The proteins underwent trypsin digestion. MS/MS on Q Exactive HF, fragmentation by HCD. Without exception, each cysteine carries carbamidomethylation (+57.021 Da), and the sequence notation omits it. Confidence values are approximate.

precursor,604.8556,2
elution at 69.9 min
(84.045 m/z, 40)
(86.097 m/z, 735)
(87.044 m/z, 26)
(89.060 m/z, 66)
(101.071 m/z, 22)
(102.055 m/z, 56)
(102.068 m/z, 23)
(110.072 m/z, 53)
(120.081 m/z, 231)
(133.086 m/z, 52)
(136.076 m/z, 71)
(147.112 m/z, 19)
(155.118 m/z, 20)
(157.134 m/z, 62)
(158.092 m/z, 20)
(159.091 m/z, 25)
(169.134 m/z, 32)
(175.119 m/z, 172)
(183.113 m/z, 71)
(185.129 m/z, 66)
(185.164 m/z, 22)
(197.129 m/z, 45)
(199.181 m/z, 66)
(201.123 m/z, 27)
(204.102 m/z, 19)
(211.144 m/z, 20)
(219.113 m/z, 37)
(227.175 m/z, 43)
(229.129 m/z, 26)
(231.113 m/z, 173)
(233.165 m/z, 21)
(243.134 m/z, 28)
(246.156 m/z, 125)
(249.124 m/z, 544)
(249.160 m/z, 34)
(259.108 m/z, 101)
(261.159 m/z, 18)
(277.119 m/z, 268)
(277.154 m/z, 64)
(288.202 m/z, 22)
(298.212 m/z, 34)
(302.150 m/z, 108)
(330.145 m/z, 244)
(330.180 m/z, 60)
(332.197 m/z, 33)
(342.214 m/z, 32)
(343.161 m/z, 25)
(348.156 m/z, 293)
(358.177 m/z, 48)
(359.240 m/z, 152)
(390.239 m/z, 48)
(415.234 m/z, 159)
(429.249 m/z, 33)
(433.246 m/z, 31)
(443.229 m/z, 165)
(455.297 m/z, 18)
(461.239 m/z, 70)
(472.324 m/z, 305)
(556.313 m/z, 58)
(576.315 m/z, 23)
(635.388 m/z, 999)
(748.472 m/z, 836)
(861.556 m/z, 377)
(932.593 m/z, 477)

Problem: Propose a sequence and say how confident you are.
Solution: EFALLYLLAR
Confidence: 99%

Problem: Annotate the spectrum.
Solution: immonium E-H2O (84.05) | immonium L/I (86.10) | a1 (102.06) | immonium F (120.08) | immonium Y (136.08) | int(AL-CO) (157.13) | y1-NH3 (158.09) | y1 (175.12) | int(AL) (185.13) | int(LL-CO) (199.18) | int(FA) (219.11) | int(LL) (227.18) | y2-NH3 (229.13) | y2 (246.16) | a2 (249.12) | int(LY-CO) (249.16) | b2-H2O (259.11) | b2 (277.12) | int(LY) (277.15) | int(ALL) (298.21) | b3-H2O (330.15) | int(FAL) (332.20) | y3-NH3 (342.21) | b3 (348.16) | y3 (359.24) | int(LLY) (390.24) | a4 (433.25) | b4-H2O (443.23) | y4-NH3 (455.30) | b4 (461.24) | y4 (472.32) | b5-H2O (556.31) | y5 (635.39) | y6 (748.47) | y7 (861.56) | y8 (932.59)

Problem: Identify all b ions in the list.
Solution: b2, b3 and b4.

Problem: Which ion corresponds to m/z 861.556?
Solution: What appears at m/z 861.556 is y7, namely the last 7 residues (LLYLLAR), charge 1+.

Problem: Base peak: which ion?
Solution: m/z 635.388 is y5: the last 5 residues (YLLAR), charge 1+.

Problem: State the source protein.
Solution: Response regulator (H16_B1647, Q0K0P2), residues 153 to 162.